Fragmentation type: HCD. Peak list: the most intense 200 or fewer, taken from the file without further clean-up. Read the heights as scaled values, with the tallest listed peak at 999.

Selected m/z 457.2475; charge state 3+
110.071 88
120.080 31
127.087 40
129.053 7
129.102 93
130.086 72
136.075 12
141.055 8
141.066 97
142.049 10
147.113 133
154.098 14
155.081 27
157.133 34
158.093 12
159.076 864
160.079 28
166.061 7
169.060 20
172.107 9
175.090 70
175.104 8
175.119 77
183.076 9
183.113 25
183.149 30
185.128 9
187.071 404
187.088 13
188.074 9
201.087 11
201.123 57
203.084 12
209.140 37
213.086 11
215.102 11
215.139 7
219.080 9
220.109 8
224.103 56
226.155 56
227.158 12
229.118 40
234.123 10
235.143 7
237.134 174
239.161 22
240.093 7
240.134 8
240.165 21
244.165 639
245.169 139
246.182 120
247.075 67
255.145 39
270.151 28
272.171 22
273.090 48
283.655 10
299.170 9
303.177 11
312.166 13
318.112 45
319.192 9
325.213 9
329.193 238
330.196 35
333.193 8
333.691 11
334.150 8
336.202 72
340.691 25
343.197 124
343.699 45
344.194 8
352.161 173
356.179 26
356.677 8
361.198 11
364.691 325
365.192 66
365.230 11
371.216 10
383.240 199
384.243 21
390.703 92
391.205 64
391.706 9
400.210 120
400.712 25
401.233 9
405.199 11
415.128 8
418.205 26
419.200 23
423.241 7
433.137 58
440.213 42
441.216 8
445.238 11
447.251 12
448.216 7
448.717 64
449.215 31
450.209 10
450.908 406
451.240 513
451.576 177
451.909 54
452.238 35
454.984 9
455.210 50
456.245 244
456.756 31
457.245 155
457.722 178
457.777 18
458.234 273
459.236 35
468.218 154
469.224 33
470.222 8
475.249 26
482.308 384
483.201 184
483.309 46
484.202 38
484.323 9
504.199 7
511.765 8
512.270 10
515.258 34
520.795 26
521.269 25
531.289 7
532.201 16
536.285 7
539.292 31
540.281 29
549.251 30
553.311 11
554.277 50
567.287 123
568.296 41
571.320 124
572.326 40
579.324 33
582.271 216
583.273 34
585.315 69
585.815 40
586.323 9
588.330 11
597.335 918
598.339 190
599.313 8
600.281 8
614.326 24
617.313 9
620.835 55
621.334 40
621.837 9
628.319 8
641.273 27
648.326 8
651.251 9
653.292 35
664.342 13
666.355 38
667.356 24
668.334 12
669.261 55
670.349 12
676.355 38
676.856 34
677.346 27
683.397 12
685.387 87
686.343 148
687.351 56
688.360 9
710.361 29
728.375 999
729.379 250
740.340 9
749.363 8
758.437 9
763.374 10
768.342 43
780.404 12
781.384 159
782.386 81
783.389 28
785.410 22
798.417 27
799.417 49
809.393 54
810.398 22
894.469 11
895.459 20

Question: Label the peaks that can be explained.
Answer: 147.113 = y1 +K; 246.182 = y2 +V; 383.240 = y3 +H; 482.308 = y4 +V; 597.335 = y5 +D; 299.170 = y5 2+; 728.375 = y6 +M; 364.691 = y6 2+; 799.417 = y7 +A; 400.210 = y7 2+; 172.107 = b3 2+ +SVR; 571.320 = b5 +ID; 129.102 = y1-H2O; 130.086 = y1-NH3; 365.230 = y3-H2O; 579.324 = y5-H2O; 710.361 = y6-H2O; 356.179 = y6-NH3 2+; 448.717 = y8-H2O 2+; 553.311 = b5-H2O; 451.240 = p-H2O 3+; 457.245 = p 3+; 318.112 = int(DAM); 336.202 = int(VHV); 352.161 = int(DVH); 433.137 = int(DAMD); 483.201 = int(MDVH); 110.071 = immonium H; 356.677 = y6-NH3 2+ 13C; 365.192 = y6 2+ 13C; 384.243 = y3 13C; 400.712 = y7 2+ 13C; 449.215 = y8-H2O 2+ 13C; 451.576 = p-H2O 3+ 13C; 451.909 = p-H2O 3+ 13C2; 483.309 = y4 13C; 484.202 = int(MDVH) 13C; 572.326 = b5 13C; 598.339 = y5 13C; 729.379 = y6 13C

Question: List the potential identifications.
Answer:
1) SVRIDAMDVHVK (very high)